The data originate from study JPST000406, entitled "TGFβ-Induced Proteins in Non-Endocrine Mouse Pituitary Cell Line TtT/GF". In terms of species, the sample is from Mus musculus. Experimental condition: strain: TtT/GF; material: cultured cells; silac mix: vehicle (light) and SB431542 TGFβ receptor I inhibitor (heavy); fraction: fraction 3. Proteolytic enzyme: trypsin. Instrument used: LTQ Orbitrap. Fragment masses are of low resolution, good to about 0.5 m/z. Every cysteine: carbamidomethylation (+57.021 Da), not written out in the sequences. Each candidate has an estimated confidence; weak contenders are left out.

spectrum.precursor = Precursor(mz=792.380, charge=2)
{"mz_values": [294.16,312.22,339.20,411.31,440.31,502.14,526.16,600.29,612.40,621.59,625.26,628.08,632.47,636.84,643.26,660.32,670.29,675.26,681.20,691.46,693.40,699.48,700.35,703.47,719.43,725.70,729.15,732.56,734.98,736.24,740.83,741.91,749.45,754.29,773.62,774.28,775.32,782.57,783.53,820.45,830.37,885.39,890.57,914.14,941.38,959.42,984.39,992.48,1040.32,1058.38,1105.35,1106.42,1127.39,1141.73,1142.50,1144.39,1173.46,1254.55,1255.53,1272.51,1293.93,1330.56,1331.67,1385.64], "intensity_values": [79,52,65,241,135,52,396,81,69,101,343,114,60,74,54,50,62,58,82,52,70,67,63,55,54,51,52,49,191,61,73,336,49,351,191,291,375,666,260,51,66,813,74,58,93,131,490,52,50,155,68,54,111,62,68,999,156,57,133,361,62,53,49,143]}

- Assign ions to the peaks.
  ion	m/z
y3	411.31
y4	526.16
y5	625.26
y6	754.29
y7	885.39
y8	984.39
y9	1144.39
y10	1272.51
y10++	636.84
y11	1385.64
y11++	693.40
y12++	741.91
b3	312.22
b4	440.31
b5	600.29
b7	830.37
b8	959.42
b9	1058.38
b10	1173.46
y6-H2O	736.24
y9-NH3	1127.39
y10-H2O	1254.55
y10-NH3	1255.53
b3-H2O	294.16
b6-H2O	681.20
b8-H2O	941.38

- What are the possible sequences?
  1) TPLQCVMEVDTER[Label:13C(6)] | 99%

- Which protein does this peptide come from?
  ATP-binding cassette sub-family F member 2 (Abcf2, Q99LE6), residues 162 to 174.